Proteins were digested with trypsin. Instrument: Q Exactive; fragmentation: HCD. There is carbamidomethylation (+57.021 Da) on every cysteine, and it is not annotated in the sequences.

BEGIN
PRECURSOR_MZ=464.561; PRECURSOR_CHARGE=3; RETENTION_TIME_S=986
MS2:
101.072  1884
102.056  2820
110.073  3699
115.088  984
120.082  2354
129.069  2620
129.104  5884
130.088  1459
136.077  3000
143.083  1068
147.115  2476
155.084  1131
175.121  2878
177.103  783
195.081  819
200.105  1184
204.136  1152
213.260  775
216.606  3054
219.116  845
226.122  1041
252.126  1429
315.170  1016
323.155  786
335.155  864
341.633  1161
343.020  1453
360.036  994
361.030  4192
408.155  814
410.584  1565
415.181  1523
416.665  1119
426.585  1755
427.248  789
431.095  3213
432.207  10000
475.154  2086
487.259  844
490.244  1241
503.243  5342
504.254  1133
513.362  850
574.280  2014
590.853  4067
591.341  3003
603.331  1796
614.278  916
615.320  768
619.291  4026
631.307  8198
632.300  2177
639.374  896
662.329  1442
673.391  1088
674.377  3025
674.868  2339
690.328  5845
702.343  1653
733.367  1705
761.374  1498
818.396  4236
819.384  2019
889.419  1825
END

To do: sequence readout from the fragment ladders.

For the precursor at m/z 464.561 in charge state 3+, the neutral mass is 1390.661 Da.

y ladder from the C-terminus, baseline water + proton = 19.018:
y1 175.121: +156.103 = R
y2 335.155: +160.034 = C(+57.02)
y3 432.207: +97.052 = P
y4 503.243: +71.036 = A
y5 574.280: +71.037 = A
y6 631.307: +57.027 = G
y7 702.343: +71.036 = A
From the final y ion to the whole peptide (MH+): 689.33 = an unassigned stretch

b series, reading in from the N-terminus, initial value a proton (1.007):
b? 490.244: +489.237 = an unassigned stretch
b? 619.291: +129.047 = E
b? 690.328: +71.037 = A
b? 761.374: +71.046 = A
b? 818.396: +57.022 = G
b? 889.419: +71.023 = A

The steps fix {489.237}EAAGAAPCR, where a mass stands for residues that they leave open.

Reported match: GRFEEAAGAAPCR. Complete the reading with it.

GRFE accounts for the 489.237 gap (calc. 489.234).
Peptide mass: 1390.641 Da (calculated).

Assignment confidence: 0.99
Marked peaks: 102.056: immonium E, 120.082: immonium F, 175.121: y1, 200.105: internal-AAG, 216.606: y3++, 252.126: y4++, 335.155: y2, 415.181: y3-NH3, 432.207: y3, 490.244: b4, 503.243: y4, 574.280: y5, 614.278: y6-NH3, 619.291: b5, 631.307: y6, 662.329: a6, 690.328: b6, 702.343: y7, 733.367: a7, 761.374: b7, 818.396: b8, 889.419: b9